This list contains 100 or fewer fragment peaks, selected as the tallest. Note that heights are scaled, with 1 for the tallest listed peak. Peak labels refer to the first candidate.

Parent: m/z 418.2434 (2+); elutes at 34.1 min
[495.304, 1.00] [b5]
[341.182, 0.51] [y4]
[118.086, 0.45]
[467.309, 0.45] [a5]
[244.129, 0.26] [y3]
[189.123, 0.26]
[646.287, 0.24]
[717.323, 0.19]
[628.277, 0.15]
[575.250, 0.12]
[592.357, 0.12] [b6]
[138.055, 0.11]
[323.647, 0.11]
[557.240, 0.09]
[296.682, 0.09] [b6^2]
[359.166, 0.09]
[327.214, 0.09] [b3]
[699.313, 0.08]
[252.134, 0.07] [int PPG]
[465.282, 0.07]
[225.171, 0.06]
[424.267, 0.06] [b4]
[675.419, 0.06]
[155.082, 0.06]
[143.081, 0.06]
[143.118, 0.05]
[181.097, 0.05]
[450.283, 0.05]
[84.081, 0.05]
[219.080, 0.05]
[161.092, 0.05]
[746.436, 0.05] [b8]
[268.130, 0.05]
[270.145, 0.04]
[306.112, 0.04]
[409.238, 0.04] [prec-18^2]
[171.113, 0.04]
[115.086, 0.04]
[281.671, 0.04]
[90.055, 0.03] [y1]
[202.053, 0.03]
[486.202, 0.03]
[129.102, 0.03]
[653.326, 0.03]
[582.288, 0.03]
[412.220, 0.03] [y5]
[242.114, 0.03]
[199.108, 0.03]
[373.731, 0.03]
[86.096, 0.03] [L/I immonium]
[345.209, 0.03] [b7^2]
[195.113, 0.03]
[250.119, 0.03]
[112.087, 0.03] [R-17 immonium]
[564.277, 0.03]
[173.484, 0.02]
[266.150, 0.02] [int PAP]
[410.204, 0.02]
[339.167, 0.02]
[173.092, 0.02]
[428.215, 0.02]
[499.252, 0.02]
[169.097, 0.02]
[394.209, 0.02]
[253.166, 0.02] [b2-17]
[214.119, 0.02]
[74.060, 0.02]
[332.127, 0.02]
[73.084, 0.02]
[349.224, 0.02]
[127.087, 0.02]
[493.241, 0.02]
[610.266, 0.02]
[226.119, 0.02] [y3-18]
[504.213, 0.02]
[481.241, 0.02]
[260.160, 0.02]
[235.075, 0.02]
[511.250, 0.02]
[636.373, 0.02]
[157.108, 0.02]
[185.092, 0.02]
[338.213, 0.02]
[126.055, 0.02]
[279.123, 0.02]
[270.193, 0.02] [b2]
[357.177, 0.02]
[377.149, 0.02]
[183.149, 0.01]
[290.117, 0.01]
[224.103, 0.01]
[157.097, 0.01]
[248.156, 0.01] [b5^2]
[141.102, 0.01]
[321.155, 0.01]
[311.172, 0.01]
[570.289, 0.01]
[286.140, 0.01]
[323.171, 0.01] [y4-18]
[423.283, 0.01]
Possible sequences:
1. RLGPAPPGA [high]
Molecular formula: C37H62N12O10
Bond coverage: 7 of 8
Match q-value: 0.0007
Organism: Homo sapiens

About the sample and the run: In terms of species, the sample is from Homo sapiens. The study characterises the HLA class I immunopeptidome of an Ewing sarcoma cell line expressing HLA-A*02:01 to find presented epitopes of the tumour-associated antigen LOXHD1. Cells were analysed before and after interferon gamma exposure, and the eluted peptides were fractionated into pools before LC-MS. Experimental condition: run type: fraction series; strain: SK-N-MC expressing HLA-A*02:01; material: cells; health: Ewing sarcoma; treatment: interferon gamma; dose: 100 IU/mL; time: 24 h; extract: HLA class I peptides (bb7.2 immunoprecipitation); fraction: 1. The workflow contained no protease digestion step. MS instrument: Orbitrap Fusion | fragmentation: HCD.